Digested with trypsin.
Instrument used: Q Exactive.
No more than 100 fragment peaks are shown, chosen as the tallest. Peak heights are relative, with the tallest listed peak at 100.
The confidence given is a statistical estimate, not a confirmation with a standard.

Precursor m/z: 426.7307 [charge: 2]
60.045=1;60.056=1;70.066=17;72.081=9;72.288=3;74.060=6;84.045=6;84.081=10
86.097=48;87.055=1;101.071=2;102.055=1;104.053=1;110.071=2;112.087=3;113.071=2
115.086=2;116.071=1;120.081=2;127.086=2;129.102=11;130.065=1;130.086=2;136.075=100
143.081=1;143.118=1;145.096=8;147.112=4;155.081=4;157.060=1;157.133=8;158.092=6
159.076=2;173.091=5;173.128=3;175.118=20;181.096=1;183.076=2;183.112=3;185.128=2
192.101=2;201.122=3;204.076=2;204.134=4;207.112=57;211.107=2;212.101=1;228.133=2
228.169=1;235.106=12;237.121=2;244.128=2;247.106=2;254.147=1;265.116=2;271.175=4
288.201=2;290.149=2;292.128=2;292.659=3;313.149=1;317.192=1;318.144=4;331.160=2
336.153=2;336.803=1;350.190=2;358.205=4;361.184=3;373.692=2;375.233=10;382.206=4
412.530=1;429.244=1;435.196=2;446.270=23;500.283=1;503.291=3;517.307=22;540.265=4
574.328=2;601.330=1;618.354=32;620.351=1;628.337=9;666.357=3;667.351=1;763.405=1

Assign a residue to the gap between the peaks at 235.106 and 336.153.
Difference 101.047, in line with threonine (T) (residue mass 101.048).

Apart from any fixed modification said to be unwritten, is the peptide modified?
No modifications to list.

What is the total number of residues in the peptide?
A total of 8 residues.

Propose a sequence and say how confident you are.
- AYTAASLR, high

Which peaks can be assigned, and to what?
- y1 +R, 175.118
- y2 +L, 288.201
- y3 +S, 375.233
- y4 +A, 446.270
- y5 +A, 517.307
- y6 +T, 618.354
- b2 +AY, 235.106
- b3 +T, 336.153
- y1-NH3, 158.092
- y2-NH3, 271.175
- y3-NH3, 358.205
- y4-NH3, 429.244
- y5-NH3, 500.283
- y6-NH3, 601.330
- y7-H2O, 763.405
- y7-H2O++, 382.206
- b3-H2O, 318.144
- a2, 207.112
- internal AA-CO, 115.086
- internal AA, 143.081
- internal TA-CO, 145.096
- internal TA-H2O, 155.081
- internal AS, 159.076
- internal TA, 173.091
- internal SL-CO, 173.128
- internal SL-H2O, 183.112
- internal SL, 201.122
- internal YT-CO, 237.121
- internal TAA, 244.128
- internal YT-H2O, 247.106
- internal YT, 265.116
- internal TAAS, 331.160
- immonium S, 60.045
- immonium T, 74.060
- immonium L/I, 86.097
- immonium R-NH3, 112.087
- immonium Y, 136.075

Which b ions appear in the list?
b2 and b3.

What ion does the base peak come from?
Ion immonium Y is the peak at m/z 136.075: the immonium ion of tyrosine.

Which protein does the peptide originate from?
Heme-binding protein (NITMOv2_0998, A0A0K2G927), residues 98 to 105.